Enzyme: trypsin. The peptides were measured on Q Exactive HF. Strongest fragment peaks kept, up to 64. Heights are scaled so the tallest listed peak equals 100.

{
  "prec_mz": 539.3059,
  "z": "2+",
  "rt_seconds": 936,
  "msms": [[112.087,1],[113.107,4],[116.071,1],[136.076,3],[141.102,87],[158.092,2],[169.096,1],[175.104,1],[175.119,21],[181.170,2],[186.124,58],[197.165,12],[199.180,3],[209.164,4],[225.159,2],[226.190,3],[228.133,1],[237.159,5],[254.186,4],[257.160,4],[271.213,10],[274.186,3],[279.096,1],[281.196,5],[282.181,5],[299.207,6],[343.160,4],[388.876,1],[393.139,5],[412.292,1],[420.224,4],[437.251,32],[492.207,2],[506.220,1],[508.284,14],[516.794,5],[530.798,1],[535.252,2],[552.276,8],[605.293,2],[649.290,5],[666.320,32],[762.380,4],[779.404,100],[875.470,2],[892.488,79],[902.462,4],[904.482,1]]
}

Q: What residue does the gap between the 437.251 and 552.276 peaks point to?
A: The residue mass of aspartate (D) is 115.027, which matches the gap of 115.025.

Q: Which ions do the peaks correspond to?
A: 175.12 = y(1), 274.19 = y(2), 437.25 = y(3), 552.28 = y(4), 666.32 = y(5), 779.40 = y(6), 892.49 = y(7), 186.12 = b(1), 299.21 = b(2), 412.29 = b(3), 158.09 = y(1)-NH3, 257.16 = y(2)-NH3, 420.22 = y(3)-NH3, 535.25 = y(4)-NH3, 649.29 = y(5)-NH3, 762.38 = y(6)-NH3, 875.47 = y(7)-NH3, 281.20 = b(2)-H2O, 282.18 = b(2)-NH3, 271.21 = a(2), 228.13 = int. IN, 279.10 = int. DY, 343.16 = int. IND, 393.14 = int. NDY, 492.21 = int. NDYV, 112.09 = immonium R-NH3, 136.08 = immonium Y

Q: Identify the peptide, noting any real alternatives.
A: [Carbamidomethyl]-KLINDYVR (fairly confident)

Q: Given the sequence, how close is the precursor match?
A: Calculation gives m/z 539.3062, hence an error of -0.6 ppm.

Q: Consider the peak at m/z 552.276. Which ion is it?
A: m/z 552.276: y(4), the last 4 residues (DYVR), charge 1+.

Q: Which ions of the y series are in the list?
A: y1, y2, y3, y4, y5, y6 and y7.